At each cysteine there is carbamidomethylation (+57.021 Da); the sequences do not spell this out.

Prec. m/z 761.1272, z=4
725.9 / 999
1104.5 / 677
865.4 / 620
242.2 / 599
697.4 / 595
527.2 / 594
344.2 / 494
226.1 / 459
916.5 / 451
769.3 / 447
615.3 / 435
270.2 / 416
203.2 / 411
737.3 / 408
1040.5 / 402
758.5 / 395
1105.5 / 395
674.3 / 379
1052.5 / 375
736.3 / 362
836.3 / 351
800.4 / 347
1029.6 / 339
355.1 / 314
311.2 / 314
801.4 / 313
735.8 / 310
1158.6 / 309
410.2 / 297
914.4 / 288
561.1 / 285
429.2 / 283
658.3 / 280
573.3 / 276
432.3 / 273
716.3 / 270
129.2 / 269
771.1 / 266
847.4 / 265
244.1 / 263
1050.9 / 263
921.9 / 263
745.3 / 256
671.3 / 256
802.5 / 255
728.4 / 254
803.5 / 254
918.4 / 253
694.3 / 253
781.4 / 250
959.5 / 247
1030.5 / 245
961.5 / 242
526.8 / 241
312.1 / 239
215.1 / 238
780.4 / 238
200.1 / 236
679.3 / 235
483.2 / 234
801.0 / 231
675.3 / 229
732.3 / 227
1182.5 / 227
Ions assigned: 432.3 (y3), 561.1 (y4), 674.3 (y5), 916.5 (y7), 1029.6 (y8), 1158.6 (y9), 679.3 (y11^2+), 736.3 (y12^2+), 800.4 (y13^2+), 865.4 (y14^2+), 921.9 (y15^2+), 1050.9 (y17^2+), 244.1 (b2), 226.1 (b2-H2O), 355.1 (b3-H2O), 1182.5 (b10-H2O), 1030.5 (y8 13C)
First choice: ENELQAKEEELEELQAEINKLEEQR
How sure: 0.99
Precursor error: -1.3 ppm; Protein match: Uncharacterized protein (Tery_3250, Q10ZG0); Taxon: Trichodesmium erythraeum; Neutral mass: 3040.480 Da; Stretches of unproven order: E1-N2, E3-E8, Q15-A16, N19-K20, E23-R25

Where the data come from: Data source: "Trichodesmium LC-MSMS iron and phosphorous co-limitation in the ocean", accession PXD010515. The sample analysed here came from Trichodesmium erythraeum IMS101. Sample details: strain: IMS101. Protein digestion was performed with trypsin. Instrument used: Orbitrap Fusion. Low-resolution MS/MS; allow 0.5 m/z on fragment masses.